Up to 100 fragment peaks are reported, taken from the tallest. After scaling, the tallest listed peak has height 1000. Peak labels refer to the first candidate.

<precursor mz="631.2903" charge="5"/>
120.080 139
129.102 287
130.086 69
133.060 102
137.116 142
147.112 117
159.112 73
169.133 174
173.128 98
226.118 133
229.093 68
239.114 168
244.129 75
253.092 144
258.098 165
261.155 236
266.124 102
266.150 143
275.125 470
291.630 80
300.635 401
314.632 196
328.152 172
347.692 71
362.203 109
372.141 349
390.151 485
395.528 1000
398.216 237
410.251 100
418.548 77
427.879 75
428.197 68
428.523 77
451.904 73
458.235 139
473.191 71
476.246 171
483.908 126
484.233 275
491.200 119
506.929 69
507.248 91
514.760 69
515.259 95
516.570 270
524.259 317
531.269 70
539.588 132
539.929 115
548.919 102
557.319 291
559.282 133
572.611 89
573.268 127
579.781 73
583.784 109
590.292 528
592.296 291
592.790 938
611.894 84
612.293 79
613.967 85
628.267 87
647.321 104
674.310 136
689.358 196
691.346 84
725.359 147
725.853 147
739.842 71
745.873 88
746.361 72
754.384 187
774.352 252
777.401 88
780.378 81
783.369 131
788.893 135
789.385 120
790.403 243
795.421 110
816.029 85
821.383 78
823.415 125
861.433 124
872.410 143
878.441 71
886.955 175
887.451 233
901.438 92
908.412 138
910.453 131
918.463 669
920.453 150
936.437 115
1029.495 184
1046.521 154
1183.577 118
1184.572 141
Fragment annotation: 147.112: y1 +K | 261.155: y2 +N | 362.203: y3 +T | 476.246: y4 +N | 590.292: y5 +N | 689.358: y6 +V | 790.403: y7 +T | 861.433: y8 +A | 918.463: y9 +G | 1046.521: y10 +Q | 1183.577: y11 +H | 592.296: y11 2+ | 754.384: y14 2+ +PVQ | 275.125: b2 +HH | 390.151: b3 +D | 491.200: b4 +T | 628.267: b5 +H | 314.632: b5 2+ | 739.842: b12 2+ | 129.102: y1-H2O | 130.086: y1-NH3 | 244.129: y2-NH3 | 458.235: y4-H2O | 573.268: y5-NH3 | 901.438: y9-NH3 | 1029.495: y10-NH3 | 514.760: y10-H2O 2+ | 515.259: y10-NH3 2+ | 583.784: y11-NH3 2+ | 647.321: y12-H2O 2+ | 745.873: y14-NH3 2+ | 788.893: y15-H3PO4 2+ | 886.955: y17-H3PO4 2+ | 372.141: b3-H2O | 473.191: b4-H2O | 1184.572: b10-H3PO4 | 592.790: b10-H3PO4 2+ | 872.410: b15-H3PO4 2+ | 936.437: b16-H3PO4 2+ | 229.093: int NN | 239.114: int TH | 253.092: int HD | 266.124: int QH | 120.080: imm. F | 789.385: y15-H3PO4 2+ 13C | 887.451: y17-H3PO4 2+ 13C
Call: HHDTHFGRLT(ph)PVS(ph)PVQHQGATVNNTNK
Est. probability: 99%
Other contenders: none
Modifications: phosphorylation on T10 and phosphorylation on S13
Formula: C128H200N44O46P2
Calculated mass: 3151.4139 Da
Mass error: +0.4 ppm
Share of listed intensity explained: 53%
Cleavages seen: 17 of 26
Protein: DNA-binding protein RFX7 (RFX7, Q2KHR2)
Location: 1113-1139
Residues the ladder does not order: F6-V12, P14-Q16

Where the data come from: The sample analysed here came from Homo sapiens. The measurements were made on Orbitrap Fusion.